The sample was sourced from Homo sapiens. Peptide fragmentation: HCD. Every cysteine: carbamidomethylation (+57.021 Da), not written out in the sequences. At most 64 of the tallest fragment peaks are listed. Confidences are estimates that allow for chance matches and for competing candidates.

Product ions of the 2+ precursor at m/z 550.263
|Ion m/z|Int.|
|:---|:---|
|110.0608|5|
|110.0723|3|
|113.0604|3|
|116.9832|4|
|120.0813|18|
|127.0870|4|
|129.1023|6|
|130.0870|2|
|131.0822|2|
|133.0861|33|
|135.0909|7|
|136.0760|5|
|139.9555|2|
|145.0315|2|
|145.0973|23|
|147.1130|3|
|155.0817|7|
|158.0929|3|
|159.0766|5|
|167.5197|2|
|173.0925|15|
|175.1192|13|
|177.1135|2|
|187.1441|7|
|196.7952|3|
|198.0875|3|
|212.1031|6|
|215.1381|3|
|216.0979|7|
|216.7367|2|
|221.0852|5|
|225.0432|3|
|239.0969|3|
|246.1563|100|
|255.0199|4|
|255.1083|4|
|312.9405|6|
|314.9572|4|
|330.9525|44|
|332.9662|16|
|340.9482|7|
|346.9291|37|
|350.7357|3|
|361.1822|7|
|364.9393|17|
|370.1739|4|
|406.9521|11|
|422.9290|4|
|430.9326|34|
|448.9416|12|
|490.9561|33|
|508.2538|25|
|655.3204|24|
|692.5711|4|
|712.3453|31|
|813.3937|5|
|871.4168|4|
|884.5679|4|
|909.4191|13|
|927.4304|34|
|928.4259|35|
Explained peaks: y1 (175.1192); y2 (246.1563); y3 (361.1822); y4 (508.2538); y5 (655.3204); y6 (712.3453); y7 (813.3937); y9 (927.4304); b2 (173.0925); y1-17 (158.0929); y9-18 (909.4191); b2-18 (155.0817); b3-18 (212.1031); b5-18 (370.1739); a2 (145.0973); int. TG-28 (131.0822); int. TG (159.0766); int. TGG-18 (198.0875); int. TGG (216.0979); immonium F (120.0813); y9 isotope (928.4259)
Ranking:
1. ATGGTGFFDAR: 99%
Matched intensity: 52% | Bond coverage: 8 of 10 | Observed mass: 1098.511 Da